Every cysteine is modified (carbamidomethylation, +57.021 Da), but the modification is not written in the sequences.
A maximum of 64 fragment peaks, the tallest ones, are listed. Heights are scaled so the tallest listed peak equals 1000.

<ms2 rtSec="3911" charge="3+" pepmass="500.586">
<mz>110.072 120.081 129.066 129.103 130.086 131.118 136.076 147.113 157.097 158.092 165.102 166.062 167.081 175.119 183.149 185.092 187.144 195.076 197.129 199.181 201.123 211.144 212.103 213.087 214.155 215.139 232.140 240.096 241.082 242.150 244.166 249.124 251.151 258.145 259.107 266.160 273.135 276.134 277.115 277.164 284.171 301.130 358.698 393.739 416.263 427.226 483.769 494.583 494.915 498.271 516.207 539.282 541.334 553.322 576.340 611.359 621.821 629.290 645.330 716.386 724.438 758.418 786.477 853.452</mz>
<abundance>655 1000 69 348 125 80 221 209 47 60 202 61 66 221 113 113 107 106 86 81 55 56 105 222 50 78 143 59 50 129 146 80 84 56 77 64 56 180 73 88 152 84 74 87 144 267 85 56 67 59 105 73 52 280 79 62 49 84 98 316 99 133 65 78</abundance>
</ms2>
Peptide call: QEFEIHYHQIR
P(correct): 99%
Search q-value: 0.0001
From protein: DUF4476 domain-containing protein (CELE_R148.3, Q8ITY8)
Position in protein: 611-621
Residues the ladder does not order: Q1-E2, F3-E4, Q9-I10
Fragment annotation: imm H (110.07), imm F (120.08), imm Y (136.08), y(1)-NH3 (158.09), y(1) (175.12), int QI-CO (214.16), b(2)-H2O (240.10), b(2)-NH3 (241.08), int QI (242.15), int IH (251.15), int HY-CO (273.14), y(4)++ (277.16), int HY (301.13), y(5)++ (358.70), y(3) (416.26), y(6)++ (427.23), y(7)++ (483.77), precursor-H2O+++ (494.58), precursor-NH3+++ (494.92), b(4)-H2O (516.21), y(8)-H2O++ (539.28), y(4) (553.32), y(9)++ (621.82), b(5)-H2O (629.29), y(5) (716.39), y(6) (853.45)

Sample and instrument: Species listed for the study: Caenorhabditis elegans and Homo sapiens. The digesting enzyme was trypsin. Acquired on Q Exactive HF with HCD.